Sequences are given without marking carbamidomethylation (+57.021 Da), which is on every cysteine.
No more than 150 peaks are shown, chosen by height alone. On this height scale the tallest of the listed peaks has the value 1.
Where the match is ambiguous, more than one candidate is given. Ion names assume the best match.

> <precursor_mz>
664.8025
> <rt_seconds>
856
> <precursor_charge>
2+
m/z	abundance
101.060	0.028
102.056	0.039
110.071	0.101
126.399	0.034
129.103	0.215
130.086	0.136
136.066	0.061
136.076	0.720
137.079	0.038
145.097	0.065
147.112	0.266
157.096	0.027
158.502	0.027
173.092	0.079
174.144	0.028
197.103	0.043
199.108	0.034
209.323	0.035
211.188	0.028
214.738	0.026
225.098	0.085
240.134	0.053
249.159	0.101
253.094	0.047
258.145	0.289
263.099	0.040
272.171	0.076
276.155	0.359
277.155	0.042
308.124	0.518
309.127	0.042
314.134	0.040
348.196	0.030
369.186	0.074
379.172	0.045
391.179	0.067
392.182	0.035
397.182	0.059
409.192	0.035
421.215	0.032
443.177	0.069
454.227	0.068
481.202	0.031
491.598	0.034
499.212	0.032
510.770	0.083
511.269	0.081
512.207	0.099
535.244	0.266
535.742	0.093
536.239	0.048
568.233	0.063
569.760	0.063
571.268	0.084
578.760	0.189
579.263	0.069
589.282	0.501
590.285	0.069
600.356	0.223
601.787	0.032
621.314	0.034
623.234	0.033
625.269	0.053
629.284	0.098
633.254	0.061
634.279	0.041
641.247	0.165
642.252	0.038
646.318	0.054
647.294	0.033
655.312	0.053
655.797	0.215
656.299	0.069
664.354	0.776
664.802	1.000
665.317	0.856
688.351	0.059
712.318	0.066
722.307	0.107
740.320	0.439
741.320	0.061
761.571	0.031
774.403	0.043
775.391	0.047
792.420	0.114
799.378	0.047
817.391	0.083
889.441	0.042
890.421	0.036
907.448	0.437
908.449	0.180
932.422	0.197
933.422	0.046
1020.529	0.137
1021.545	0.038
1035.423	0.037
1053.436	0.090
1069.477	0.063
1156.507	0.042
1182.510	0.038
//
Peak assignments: y1 +K = 147.112, y2 +E = 276.155, y3 +D = 391.179, y5 +PT = 589.282, y6 +V = 688.351, y7 +E = 817.391, y8 +D = 932.422, y9 +H = 1069.477, y9^2 = 535.244, y10 +S = 1156.507, y10^2 = 578.760, y11^2 +T = 629.284, b2 +AT = 173.092, b4 +SH = 397.182, b5 +D = 512.207, b6 +E = 641.247, b7 +V = 740.320, b10 +PTD = 1053.436, y1-H2O = 129.103, y1-NH3 = 130.086, y2-H2O = 258.145, y5-H2O = 571.268, y7-H2O = 799.378, y10-H2O^2 = 569.760, b4-H2O = 379.172, b6-H2O = 623.234, b7-H2O = 722.307, b10-H2O = 1035.423, a2 = 145.097, a4 = 369.186, prec-H2O^2 = 655.797, prec^2 = 664.802, internal SH-CO = 197.103, internal PT = 199.108, internal SH = 225.098, internal HD = 253.094, internal PTD = 314.134, internal PTDE = 443.177, internal HDEV = 481.202, immonium E = 102.056, immonium H = 110.071, y3 isotope = 392.182, y9^2 isotope = 535.742, y9^2 2nd isotope = 536.239, y10^2 isotope = 579.263, y5 isotope = 590.285, b6 isotope = 642.252, prec-H2O^2 isotope = 656.299, b7 isotope = 741.320, y8 isotope = 933.422
Ranked matches: {"ATSHDEVPTDEK": "99%"}
Mods: none
Chemical formula: C54H85N15O24
Precursor mass error: +0.9 ppm
Intensity explained: 53%
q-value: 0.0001
Neutral mass: 1327.590 Da
Order not shown by the fragments: P8-T9

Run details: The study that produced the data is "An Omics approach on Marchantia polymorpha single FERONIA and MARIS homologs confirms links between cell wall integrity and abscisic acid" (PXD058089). Sample origin: Marchantia polymorpha. The sample: run type: fraction series; material: thallus with rhizoids; pooled conditions: Tak-1, Tak-2, Mpfer-1, Mpmri-1; extract: strong cation exchange fractionation; fraction: SCX fraction 5. Protease used: trypsin. Acquisition: HCD on Q Exactive Plus.